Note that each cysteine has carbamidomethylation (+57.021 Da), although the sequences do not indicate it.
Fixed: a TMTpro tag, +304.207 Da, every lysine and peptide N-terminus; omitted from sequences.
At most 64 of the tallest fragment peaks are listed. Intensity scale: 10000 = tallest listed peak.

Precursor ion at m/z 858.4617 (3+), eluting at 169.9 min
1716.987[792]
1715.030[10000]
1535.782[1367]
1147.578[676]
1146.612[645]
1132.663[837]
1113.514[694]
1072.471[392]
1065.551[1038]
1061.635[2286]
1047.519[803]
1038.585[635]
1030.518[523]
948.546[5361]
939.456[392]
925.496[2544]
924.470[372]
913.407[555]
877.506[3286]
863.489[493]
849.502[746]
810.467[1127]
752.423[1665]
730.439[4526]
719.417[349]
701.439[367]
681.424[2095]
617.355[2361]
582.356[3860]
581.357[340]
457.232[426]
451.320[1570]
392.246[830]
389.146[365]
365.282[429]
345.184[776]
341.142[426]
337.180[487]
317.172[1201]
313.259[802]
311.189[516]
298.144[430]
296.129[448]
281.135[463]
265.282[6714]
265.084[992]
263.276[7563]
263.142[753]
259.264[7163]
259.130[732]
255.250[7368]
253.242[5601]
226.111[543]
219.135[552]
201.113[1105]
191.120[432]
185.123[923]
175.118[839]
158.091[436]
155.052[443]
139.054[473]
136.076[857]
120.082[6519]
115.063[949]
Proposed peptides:
1. SPQLFALAENCIDEVMK (99%)
Mods: only the fixed ones | Calculated monoisotopic mass: 2572.3526 Da | Explained intensity: 36% | Backbone bonds with an ion: 13 of 16 | Precursor neutral mass: 2572.363 Da
Assigned peaks:
1716.987[792] none
1715.030[10000] none
1535.782[1367] b11
1147.578[676] none
1146.612[645] none
1132.663[837] b8
1113.514[694] none
1072.471[392] none
1065.551[1038] none
1061.635[2286] b7
1047.519[803] none
1038.585[635] y6
1030.518[523] none
948.546[5361] b6
939.456[392] none
925.496[2544] y5
924.470[372] none
913.407[555] none
877.506[3286] b5
863.489[493] none
849.502[746] none
810.467[1127] y4
752.423[1665] none
730.439[4526] b4
719.417[349] none
701.439[367] none
681.424[2095] y3
617.355[2361] b3
582.356[3860] y2
581.357[340] none
457.232[426] none
451.320[1570] y1
392.246[830] b1
389.146[365] CID internal
365.282[429] none
345.184[776] none
341.142[426] none
337.180[487] none
317.172[1201] none
313.259[802] none
311.189[516] none
298.144[430] none
296.129[448] none
281.135[463] none
265.282[6714] none
265.084[992] none
263.276[7563] none
263.142[753] none
259.264[7163] none
259.130[732] none
255.250[7368] none
253.242[5601] none
226.111[543] none
219.135[552] none
201.113[1105] none
191.120[432] none
185.123[923] none
175.118[839] none
158.091[436] none
155.052[443] none
139.054[473] none
136.076[857] none
120.082[6519] Imm-F
115.063[949] none

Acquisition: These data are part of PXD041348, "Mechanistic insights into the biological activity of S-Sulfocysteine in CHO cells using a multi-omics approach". The sample material stems from Cricetulus griseus. Experimental condition: run type: fraction series; strain: CHO-K1 GS; material: cells; extract: tryptic peptides, high pH reversed-phase fraction; fraction: fraction 3. enzyme=trypsin. Measurements were performed with timsTOF Pro as the instrument.